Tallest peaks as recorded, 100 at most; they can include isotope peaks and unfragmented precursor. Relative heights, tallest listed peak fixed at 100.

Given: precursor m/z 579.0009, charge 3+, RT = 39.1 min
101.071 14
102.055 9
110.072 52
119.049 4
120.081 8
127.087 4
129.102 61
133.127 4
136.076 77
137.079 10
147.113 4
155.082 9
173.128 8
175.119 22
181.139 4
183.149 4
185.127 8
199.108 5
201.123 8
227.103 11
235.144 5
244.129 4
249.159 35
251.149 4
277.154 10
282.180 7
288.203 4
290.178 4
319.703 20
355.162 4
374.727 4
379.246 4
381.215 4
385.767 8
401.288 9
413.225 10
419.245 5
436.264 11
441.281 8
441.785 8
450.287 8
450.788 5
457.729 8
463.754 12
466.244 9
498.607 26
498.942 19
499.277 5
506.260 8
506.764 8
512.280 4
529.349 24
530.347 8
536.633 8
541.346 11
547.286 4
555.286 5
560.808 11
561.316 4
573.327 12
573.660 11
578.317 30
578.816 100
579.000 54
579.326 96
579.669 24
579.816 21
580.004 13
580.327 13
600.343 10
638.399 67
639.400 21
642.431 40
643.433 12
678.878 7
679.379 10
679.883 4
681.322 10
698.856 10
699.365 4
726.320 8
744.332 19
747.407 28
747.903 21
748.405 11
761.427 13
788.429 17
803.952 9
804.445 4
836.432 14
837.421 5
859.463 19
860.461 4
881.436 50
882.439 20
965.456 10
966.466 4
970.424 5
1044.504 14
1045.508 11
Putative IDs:
- KLHVENDEKLQLLR 0.99
PTMs: none
Chemical formula: C76H131N23O23
Monoisotopic mass: 1733.9788 Da
Precursor error: +1.2 ppm
Explained intensity: 30%
Cleavages seen: 10 of 13
Source protein: RB1-inducible coiled-coil protein 1 (RB1CC1, Q8TDY2)
Neutral mass: 1733.981 Da
Order taken from the database: V4-D7
Fragment matches: 101.07 is imm. Q, 102.06 is imm. E, 110.07 is imm. H, 175.12 is y1, 288.20 is y2, 379.25 is b3, 385.77 is y6++, 401.29 is y3, 441.28 is y7-H2O++, 441.79 is y7-H2O++ 13C, 450.29 is y7++, 450.79 is y7++ 13C, 498.61 is y12+++, 498.94 is y12+++ 13C, 499.28 is y12+++ 13C2, 529.35 is y4, 530.35 is y4 13C, 547.29 is b9++, 573.33 is precursor-NH3+++, 573.66 is precursor-NH3+++ 13C, 579.00 is precursor+++, 642.43 is y5, 643.43 is y5 13C, 678.88 is y11++, 679.38 is y11++ 13C, 679.88 is y11++ 13C2, 747.41 is y12++, 747.90 is y12++ 13C, 748.41 is y12++ 13C2, 803.95 is y13++, 836.43 is b7

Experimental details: The sample is from Homo sapiens. Sample conditions: extract: whole proteome; method: triplex SILAC (light/medium/heavy), basic reversed-phase fractionation, Q Exactive; silac mix: light DMSO, medium lenalidomide 1 uM, heavy lenalidomide 10 uM; fraction: 03. Enzyme: trypsin. The method of fragmentation was HCD.